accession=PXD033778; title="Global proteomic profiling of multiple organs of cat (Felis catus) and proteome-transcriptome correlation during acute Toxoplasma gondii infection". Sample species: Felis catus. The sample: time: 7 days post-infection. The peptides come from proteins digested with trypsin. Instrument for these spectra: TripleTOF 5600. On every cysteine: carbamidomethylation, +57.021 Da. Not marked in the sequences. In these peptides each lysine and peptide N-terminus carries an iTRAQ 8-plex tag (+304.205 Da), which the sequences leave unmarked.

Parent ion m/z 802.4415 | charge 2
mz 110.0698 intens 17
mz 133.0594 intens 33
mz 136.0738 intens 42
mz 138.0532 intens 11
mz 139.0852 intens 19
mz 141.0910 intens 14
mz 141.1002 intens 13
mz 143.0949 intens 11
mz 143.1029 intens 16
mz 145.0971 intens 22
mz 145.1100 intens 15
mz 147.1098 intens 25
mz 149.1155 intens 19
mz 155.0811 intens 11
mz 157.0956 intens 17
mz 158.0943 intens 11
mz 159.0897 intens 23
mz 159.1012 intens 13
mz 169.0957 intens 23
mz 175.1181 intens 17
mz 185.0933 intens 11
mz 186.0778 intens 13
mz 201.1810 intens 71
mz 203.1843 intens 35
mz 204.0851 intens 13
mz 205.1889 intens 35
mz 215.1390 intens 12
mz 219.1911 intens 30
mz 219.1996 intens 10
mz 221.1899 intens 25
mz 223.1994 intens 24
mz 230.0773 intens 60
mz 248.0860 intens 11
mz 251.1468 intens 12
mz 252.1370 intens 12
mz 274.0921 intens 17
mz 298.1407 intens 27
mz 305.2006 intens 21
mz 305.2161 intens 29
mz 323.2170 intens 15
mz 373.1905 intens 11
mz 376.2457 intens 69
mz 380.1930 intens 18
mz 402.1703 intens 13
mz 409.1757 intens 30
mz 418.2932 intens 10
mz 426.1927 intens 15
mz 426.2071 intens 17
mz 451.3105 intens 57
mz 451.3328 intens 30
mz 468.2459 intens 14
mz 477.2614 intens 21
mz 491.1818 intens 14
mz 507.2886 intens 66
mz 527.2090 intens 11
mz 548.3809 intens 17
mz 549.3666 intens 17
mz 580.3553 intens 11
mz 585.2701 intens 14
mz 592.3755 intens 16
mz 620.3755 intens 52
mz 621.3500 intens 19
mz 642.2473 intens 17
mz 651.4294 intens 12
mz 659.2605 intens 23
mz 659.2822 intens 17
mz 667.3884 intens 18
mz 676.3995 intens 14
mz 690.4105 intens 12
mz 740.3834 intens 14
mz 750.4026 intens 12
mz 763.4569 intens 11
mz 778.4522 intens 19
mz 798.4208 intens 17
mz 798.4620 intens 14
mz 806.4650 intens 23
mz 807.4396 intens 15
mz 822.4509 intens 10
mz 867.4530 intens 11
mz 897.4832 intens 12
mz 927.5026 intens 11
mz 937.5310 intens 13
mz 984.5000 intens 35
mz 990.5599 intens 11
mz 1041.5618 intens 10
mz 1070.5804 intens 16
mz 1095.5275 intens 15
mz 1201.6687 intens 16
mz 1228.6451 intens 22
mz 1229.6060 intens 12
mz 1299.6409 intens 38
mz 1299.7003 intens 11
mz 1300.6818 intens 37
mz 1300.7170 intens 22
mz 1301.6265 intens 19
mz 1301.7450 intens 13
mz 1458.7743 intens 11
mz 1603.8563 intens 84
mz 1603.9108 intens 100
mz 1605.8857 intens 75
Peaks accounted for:
1603.8563  precursor
376.2457  b1
507.2886  b2
451.3105  y1
620.3755  b3
984.5000  y5
806.4650  b4
159.0897  imm(W)
1228.6451  y7
778.4522  a4
667.3884  y3
798.4208  y4
592.3755  a3
580.3553  y2
ID: AMLWMSEK [99%]
Modifications: only the fixed ones; Elemental formula: C58[13C]14H118N16[15N]2O18S2; Calculated monoisotopic mass: 1602.8723 Da; Share of listed intensity explained: 23%; Species: Felis catus; Measured neutral mass: 1602.868 Da; Order taken from the database: none